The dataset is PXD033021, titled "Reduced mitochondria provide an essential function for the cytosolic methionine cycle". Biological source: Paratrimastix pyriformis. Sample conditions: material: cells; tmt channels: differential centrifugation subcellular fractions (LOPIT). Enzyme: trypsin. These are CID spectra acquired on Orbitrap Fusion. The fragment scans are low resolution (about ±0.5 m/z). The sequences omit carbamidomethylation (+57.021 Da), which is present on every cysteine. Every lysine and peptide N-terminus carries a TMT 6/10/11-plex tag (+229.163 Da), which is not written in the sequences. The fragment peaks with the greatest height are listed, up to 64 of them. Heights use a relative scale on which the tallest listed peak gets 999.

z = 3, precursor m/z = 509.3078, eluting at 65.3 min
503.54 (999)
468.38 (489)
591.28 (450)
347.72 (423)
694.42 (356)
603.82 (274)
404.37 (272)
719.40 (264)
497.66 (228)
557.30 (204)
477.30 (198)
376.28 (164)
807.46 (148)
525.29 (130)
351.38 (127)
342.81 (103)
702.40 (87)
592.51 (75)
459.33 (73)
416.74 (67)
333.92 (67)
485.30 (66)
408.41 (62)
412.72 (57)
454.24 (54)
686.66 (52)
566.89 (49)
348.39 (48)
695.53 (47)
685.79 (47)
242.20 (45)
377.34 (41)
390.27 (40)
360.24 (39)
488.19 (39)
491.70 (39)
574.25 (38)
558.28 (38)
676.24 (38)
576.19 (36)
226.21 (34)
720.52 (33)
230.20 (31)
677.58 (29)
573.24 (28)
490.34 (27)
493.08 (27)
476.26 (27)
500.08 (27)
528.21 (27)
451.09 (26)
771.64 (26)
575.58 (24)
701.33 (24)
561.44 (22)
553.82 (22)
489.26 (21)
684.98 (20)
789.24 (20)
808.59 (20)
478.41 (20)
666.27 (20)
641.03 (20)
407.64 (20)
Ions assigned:
y1	376.28
y2	477.30
y3	591.28
y4	719.40
y4++	360.24
y5++	416.74
y6++	485.30
b3	557.30
b4	694.42
b4++	347.72
b5	807.46
b5++	404.37
b6++	468.38
b7++	525.29
y4-NH3	702.40
y4-H2O++	351.38
prec-H2O+++	503.54
y1 13C	377.34
y2 13C	478.41
b3 13C	558.28
b4 13C	695.53
y4 13C	720.52
b5 13C	808.59
Interpretation: LVDHLQNTK
Posterior probability: 0.99
Formula: C62[13C]8H118N16[15N]2O19; Precursor mass error: -0.9 ppm; Bond coverage: 6 of 8; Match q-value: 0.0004; Source protein: ATP-dependent rRNA helicase RRP3 (PAPYR_2533, A0ABQ8URX5); Residues: 158-166; Protein's organism: Paratrimastix pyriformis; Measured neutral mass: 1524.902 Da